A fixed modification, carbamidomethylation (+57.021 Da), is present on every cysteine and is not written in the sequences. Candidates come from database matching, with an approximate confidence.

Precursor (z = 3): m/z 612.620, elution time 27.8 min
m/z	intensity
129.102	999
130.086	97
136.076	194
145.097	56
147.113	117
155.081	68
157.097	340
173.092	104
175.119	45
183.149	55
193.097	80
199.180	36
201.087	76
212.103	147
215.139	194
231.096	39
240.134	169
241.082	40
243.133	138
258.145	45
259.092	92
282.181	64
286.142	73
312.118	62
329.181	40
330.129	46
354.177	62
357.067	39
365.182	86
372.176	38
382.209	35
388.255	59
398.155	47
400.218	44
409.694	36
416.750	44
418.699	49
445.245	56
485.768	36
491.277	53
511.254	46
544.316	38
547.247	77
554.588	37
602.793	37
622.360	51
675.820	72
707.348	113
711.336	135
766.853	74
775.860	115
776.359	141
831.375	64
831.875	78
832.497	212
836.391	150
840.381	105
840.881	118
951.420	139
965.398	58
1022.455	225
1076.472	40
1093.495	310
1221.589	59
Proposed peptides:
1. [Carbamyl]-LEEAEKAADESERGMK | 99%
Matched intensity: 67%
Observed mass: 1834.838 Da
Order not shown by the fragments: S11-E12, R13-M15
Identified fragments:
147.113	y1 +K
491.277	y4 +RGM
707.348	y6 +SE
354.177	y6++
836.391	y7 +E
418.699	y7++
951.420	y8 +D
1022.455	y9 +A
1093.495	y10 +A
547.247	y10++
1221.589	y11 +K
675.820	y12++ +E
711.336	y13++ +A
775.860	y14++ +E
840.381	y15++ +E
157.097	b1 +[Carbamyl]-L
286.142	b2 +E
130.086	y1-NH3
409.694	y7-H2O++
1076.472	y10-NH3
766.853	y14-H2O++
831.375	y15-H2O++
831.875	y15-NH3++
129.102	a1
258.145	a2
173.092	int. EA-CO
201.087	int. EA
231.096	int. EE-CO
241.082	int. EE-H2O
259.092	int. EE
312.118	int. EEA-H2O
329.181	int. AEK
330.129	int. EEA
400.218	int. AEKA
776.359	y14++ M+1
840.881	y15++ M+1

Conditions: The sample comes from Homo sapiens. Experimental condition: material: lung tissue; clinical group: lung squamous cell carcinoma tumor; method: label-free LC-MS/MS, Q Exactive, basic reversed-phase fractionation; fraction: bRPLC fraction 10. Protease: trypsin. The experiment used HCD for fragmentation.